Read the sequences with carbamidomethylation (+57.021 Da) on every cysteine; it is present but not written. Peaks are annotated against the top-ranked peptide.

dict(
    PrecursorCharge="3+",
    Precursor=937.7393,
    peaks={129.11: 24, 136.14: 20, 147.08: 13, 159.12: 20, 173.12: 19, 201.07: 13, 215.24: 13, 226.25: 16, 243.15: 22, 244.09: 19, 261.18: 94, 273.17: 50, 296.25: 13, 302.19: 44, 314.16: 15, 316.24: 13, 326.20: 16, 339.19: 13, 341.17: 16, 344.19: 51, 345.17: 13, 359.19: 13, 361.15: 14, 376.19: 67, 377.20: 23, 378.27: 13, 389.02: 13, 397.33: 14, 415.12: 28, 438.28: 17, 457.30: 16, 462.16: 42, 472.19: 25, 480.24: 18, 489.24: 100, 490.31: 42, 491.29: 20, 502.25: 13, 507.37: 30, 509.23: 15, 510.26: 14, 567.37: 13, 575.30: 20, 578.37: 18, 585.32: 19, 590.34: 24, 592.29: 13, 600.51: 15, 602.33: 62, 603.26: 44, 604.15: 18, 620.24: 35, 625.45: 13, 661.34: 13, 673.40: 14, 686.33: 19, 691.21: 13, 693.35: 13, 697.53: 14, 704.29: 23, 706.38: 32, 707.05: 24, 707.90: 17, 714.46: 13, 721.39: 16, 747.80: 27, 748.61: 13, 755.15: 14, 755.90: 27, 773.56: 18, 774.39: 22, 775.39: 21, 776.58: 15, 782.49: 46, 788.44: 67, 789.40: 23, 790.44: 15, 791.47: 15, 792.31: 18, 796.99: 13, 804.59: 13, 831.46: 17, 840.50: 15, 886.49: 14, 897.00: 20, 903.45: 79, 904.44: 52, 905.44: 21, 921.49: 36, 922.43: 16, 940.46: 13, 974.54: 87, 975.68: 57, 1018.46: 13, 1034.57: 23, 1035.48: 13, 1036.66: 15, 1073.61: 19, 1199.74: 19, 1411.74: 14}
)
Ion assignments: y1-H2O 129.11; Imm-Y 136.14; y1 147.08; b2 159.12; y2-H2O 243.15; y2 261.18; b3 273.17; b4-H2O 326.20; b4 344.19; y3-NH3 359.19; y3 376.19; y3 13C 377.20; y4 489.24; y4 13C 490.31; b5 507.37; y5-NH3 585.32; a6 592.29; y5 602.33; b6 620.24; a7 693.35; y13^2+ 707.05; b7 721.39; b8-H2O 774.39; y7 788.44; y7 13C 789.40; y15-H3PO4^2+ 796.99; y16-H3PO4^2+ 840.50; y8-NH3 886.49; y17-H3PO4^2+ 897.00; y8 903.45; y8 13C 904.44; b9 921.49; b9 13C 922.43; y9 974.54; y9 13C 975.68; b10 1034.57; b10 13C 1035.48; y10 1073.61; y14-H3PO4 1411.74
ID: TGNAYLTAELST[Phospho]PDGS[Phospho]VADGEILDNK
ID confidence: 0.75
Other candidates: TGNAYLTAELS[Phospho]TPDGS[Phospho]VADGEILDNK (prob. 0.25)
From protein: Tripartite motif-containing protein 2 (TRIM2, Q9C040)
Organism: Homo sapiens
Observed mass: 2810.196 Da

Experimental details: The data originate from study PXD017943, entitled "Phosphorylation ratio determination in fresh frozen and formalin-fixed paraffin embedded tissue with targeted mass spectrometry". The material is from Homo sapiens. Sample details: material: fresh frozen brain tissue; clinical group: normal brain. Mass spectrometer: Orbitrap Fusion Lumos. The fragment scans are low resolution (about ±0.5 m/z).